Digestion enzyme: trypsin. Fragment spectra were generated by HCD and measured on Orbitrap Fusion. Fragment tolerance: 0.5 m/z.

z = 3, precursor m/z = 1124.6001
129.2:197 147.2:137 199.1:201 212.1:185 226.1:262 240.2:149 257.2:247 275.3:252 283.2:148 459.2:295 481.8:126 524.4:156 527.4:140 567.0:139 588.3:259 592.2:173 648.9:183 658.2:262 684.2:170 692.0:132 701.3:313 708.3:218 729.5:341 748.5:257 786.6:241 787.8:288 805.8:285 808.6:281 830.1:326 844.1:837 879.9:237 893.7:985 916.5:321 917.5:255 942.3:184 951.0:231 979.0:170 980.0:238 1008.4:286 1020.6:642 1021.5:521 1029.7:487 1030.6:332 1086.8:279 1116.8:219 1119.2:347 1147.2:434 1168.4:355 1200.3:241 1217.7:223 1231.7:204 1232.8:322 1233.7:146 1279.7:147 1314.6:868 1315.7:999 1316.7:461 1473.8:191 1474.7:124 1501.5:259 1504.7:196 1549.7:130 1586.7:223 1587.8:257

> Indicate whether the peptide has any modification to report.
None to report.

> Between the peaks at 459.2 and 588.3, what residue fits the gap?
The difference is 129.1, which corresponds to glutamate (E), residue mass 129.0.

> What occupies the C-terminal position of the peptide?
Residue: lysine (K).

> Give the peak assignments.
147.2: y1 +K
459.2: y4 +ALQ
588.3: y5 +E
701.3: y6 +L
916.5: y8 +TN
1217.7: y11 +TAE
1314.6: y12 +P
708.3: y13^2 +T
1586.7: y15 +NG
257.2: b2 +KK
129.2: b2^2
1020.6: b9
1231.7: b11 +PN
729.5: b13^2 +PE
808.6: b15^2 +GT
844.1: b16^2 +A
893.7: b17^2 +V
951.0: b18^2 +N
979.0: b19^2 +G
1029.7: b20^2 +T
240.2: b2-NH3
1587.8: a15
1021.5: b9 iso1

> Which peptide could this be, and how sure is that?
KKPTPIQLNPNPEGTAVNGTPTAETNLEALQK
Confidence: confident, 99%